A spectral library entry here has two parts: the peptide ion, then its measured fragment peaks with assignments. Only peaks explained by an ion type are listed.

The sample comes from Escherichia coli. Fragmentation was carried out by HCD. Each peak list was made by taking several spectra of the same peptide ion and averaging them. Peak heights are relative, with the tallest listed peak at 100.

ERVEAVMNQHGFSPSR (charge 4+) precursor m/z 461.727
(158.092, 8.19) y1-NH3+
(175.119, 30.30) y1+
(243.109, 8.48) internal-NQ
(246.091, 10.57) internal-MN
(268.140, 8.48) b2-H2O+
(269.124, 12.15) b2-NH3+
(286.151, 12.27) b2+
(342.177, 8.79) y3-NH3+
(359.203, 23.17) y3+
(367.208, 10.55) b3-H2O+
(385.219, 8.08) b3+
(394.195, 14.56) y7++
(399.198, 7.24) b7-H2O++
(446.235, 22.12) y4+
(486.267, 13.07) a4+
(496.251, 14.76) b4-H2O+
(514.261, 66.06) b4+
(557.304, 25.44) a5+
(567.288, 17.71) b5-H2O+
(580.766, 18.75) y10++
(585.299, 100.00) b5+
(593.303, 15.98) y5+
(650.325, 84.67) y6+
(656.371, 16.72) a6+
(684.367, 28.17) b6+
(787.383, 39.04) y7+
(915.443, 6.73) y8+
Certainty: very high

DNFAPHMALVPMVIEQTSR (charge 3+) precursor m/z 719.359
(175.119, 35.99) y1+
(230.077, 15.94) b2+
(491.259, 42.93) y4+
(530.775, 18.89) y9++
(550.278, 23.53) internal-PHMAL
(620.298, 69.06) y5+
(733.383, 100.00) y6+
(813.341, 19.90) b7+
(832.453, 92.00) y7+
(884.371, 55.01) b8+
(963.487, 40.43) y8+
(997.458, 60.90) b9+
(1060.549, 86.43) y9+
(1096.528, 47.58) b10+
Certainty: very high

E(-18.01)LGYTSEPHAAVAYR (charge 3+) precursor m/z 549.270
(115.088, 5.52) internal-AA-CO
(136.076, 100.00) immonium Y
(143.082, 6.30) internal-AA
(158.093, 6.54) y1-NH3+
(175.120, 29.98) y1+
(197.129, 22.12) a2+
(199.072, 2.82) internal-SE-H2O
(207.126, 7.01) internal-PH-CO
(209.104, 3.39) internal-HA
(217.083, 2.32) internal-SE
(225.124, 13.89) b2+
(235.120, 17.55) internal-PH
(306.158, 3.56) internal-PHA
(322.142, 2.55) internal-GYT
(394.216, 19.36) y7++
(409.221, 6.89) y3+
(442.742, 34.89) y8++
(498.260, 6.05) y9-H2O++
(508.292, 5.96) y4+
(546.259, 2.68) b5+
(579.328, 20.65) y5+
(601.304, 11.12) y11++
(650.364, 35.84) y6+
(787.425, 10.99) y7+
(884.476, 22.83) y8+
Certainty: very high

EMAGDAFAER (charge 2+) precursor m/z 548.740
(84.045, 51.27) immonium E-H2O
(102.055, 29.52) a1+
(104.053, 25.15) immonium M
(120.081, 55.75) immonium F
(175.119, 100.00) y1+
(233.095, 86.17) a2+
(243.079, 41.30) b2-H2O+
(261.090, 26.39) b2+
(314.117, 36.63) b3-H2O+
(375.199, 64.13) y3+
(522.267, 73.85) y4+
(593.303, 76.61) y5+
(708.327, 31.31) y6+
(765.348, 40.30) y7+
(836.386, 49.49) y8+
Certainty: very high